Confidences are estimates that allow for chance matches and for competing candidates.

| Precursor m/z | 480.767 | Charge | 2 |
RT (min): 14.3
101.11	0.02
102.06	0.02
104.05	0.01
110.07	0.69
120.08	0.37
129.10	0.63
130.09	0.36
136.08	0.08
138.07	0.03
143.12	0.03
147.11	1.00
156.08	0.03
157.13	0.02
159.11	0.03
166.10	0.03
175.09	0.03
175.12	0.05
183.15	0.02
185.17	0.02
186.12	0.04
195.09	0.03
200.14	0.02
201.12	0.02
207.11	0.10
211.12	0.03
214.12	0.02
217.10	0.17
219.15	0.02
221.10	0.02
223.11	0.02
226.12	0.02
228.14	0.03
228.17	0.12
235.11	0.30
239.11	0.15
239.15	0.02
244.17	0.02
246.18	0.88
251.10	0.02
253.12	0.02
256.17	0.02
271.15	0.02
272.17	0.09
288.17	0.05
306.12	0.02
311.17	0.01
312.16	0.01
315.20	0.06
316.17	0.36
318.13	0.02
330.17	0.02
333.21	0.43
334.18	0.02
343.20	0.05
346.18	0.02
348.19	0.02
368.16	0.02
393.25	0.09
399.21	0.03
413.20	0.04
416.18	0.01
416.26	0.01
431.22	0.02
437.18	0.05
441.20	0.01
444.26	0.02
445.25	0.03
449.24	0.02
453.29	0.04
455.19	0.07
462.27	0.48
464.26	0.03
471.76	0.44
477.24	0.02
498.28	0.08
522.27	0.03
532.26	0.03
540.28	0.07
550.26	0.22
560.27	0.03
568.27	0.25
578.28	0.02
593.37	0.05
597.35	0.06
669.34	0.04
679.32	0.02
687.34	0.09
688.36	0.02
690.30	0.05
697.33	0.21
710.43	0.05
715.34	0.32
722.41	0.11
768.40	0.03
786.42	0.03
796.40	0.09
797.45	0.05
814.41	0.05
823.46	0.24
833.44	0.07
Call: HTESIFVK
Match probability: 0.90
Chemical formula: C44H69N11O13
Intensity explained: 65%
Bond coverage: 7 of 7
Assigned peaks: immonium K at 101.11; immonium E at 102.06; immonium H at 110.07; immonium F at 120.08; y1-H2O at 129.10; y1-NH3 at 130.09; y1 at 147.11; int(SI) at 201.12; a2 at 211.12; b2-H2O at 221.10; y2-H2O at 228.17; b2 at 239.11; y2 at 246.18; int(TES) at 318.13; int(ESI) at 330.17; int(SIF) at 348.19; b3 at 368.16; y3 at 393.25; int(TESI) at 431.22; b4-H2O at 437.18; b4 at 455.19; parent-H2O^2+ at 471.76; int(ESIF) at 477.24; a5 at 540.28; b5-H2O at 550.26; b5 at 568.27; y5 at 593.37; a6 at 687.34; b6-H2O at 697.33; b6 at 715.34; y6 at 722.41; a7 at 786.42; b7-H2O at 796.40; b7 at 814.41; y7 at 823.46

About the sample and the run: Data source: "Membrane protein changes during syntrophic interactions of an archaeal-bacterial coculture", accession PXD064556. Species listed for the study: Nitratidesulfovibrio vulgaris str. Hildenborough and Methanococcus maripaludis S2. Sample details: treatment: monoculture; material: whole cells; medium: CCMA medium, anaerobic, 37 °C; time: stationary phase. Proteins were proteolysed with trypsin. Tandem mass spectra were obtained on Orbitrap Exploris 480 by means of HCD fragmentation.